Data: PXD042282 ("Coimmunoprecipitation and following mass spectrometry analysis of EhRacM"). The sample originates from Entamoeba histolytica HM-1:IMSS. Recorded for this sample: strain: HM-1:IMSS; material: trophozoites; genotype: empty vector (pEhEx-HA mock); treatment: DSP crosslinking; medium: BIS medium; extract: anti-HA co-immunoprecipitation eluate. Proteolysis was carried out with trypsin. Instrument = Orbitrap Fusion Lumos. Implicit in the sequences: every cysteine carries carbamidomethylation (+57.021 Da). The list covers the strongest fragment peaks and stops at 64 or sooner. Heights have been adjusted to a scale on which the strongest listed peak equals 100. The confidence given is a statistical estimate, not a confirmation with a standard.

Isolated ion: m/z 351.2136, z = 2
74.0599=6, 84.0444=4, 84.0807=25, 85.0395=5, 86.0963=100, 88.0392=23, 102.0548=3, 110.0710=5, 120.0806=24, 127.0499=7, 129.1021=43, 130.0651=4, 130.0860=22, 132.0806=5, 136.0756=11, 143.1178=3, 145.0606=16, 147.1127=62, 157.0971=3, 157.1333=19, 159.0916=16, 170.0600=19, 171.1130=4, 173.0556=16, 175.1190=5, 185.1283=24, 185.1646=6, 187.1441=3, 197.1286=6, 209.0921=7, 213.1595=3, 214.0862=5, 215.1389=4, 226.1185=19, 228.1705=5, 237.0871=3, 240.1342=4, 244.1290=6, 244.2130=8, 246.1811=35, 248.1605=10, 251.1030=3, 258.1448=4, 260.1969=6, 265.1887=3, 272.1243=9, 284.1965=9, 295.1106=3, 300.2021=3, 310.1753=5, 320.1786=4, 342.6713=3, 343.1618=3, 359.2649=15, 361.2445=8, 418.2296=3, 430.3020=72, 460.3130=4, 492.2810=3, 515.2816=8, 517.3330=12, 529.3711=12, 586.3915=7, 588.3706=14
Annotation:
- 147.1127: y1 +K
- 246.1811: y2 +V
- 359.2649: y3 +L
- 430.3020: y4 +A
- 529.3711: y5 +V
- 265.1887: y5^2+
- 586.3915: y6 +G
- 173.0556: b2 +DG
- 272.1243: b3 +V
- 343.1618: b4 +A
- 129.1021: y1-H2O
- 130.0860: y1-NH3
- 228.1705: y2-H2O
- 88.0392: a1
- 145.0606: a2
- 244.1290: a3
- 143.1178: internal VA-CO
- 157.0971: internal GV
- 157.1333: internal AL-CO
- 171.1130: internal VA
- 185.1283: internal AL
- 185.1646: internal LV-CO
- 213.1595: internal LV
- 284.1965: internal VAL
- 84.0807: imm. K-NH3
- 86.0963: imm. L/I
Sequence: DGVALVK (firm, 99%)
Modifications: none
Theoretical neutral mass: 700.4119 Da
Mass error: +1.0 ppm
Bonds covered: 6 of 6
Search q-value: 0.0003
Order not fixed by the main ion series: none